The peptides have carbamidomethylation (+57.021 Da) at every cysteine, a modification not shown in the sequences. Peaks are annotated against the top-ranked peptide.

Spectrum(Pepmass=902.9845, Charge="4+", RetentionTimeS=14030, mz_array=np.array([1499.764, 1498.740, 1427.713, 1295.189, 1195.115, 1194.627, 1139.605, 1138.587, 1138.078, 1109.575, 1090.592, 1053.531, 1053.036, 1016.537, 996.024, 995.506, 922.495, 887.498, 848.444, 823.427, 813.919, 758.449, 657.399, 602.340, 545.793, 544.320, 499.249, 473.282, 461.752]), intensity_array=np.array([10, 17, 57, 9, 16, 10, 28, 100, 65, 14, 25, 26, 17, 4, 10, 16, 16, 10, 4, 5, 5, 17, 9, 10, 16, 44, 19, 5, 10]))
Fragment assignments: 473.282 y4+, 544.320 y5+, 657.399 y6+, 758.449 y7+, 887.498 y8+, 1016.537 y9+, 1427.713 y13+, 1498.740 y14+, 813.919 y15++, 995.506 y18++, 1053.036 y19++, 1109.575 y20++, 1138.078 y21++, 1194.627 y22++, 499.249 b4+, 823.427 b7+, 922.495 b8+, 1090.592 b10-H2O+, 1053.531 y19++ isotope, 1138.587 y21++ isotope
Matches:
* LQEQPINVVSILGIDYSIKAPEGQEETLAQAVR (confidence 99%)
Monoisotopic mass: 3607.9097 Da | Precursor mass error: -0.2 ppm | Bond coverage: 17 of 32 | Protein: Uncharacterized protein (PP_0319, Q88R15) | Order not fixed by the main ion series: L1-Q4, P5-N7, V9-I11, Y16-I18, P21-Q24, Q30-R33

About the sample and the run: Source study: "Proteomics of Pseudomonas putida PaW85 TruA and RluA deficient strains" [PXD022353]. Organism of origin: Pseudomonas putida KT2440. Sample details: strain: PaW85 (KT2440 isogenic); material: whole cells; genotype: rluA deletion; medium: M9 glucose + casamino acids; time: mid-log phase. The peptides come from proteins digested with trypsin. Instrument = LTQ Orbitrap XL.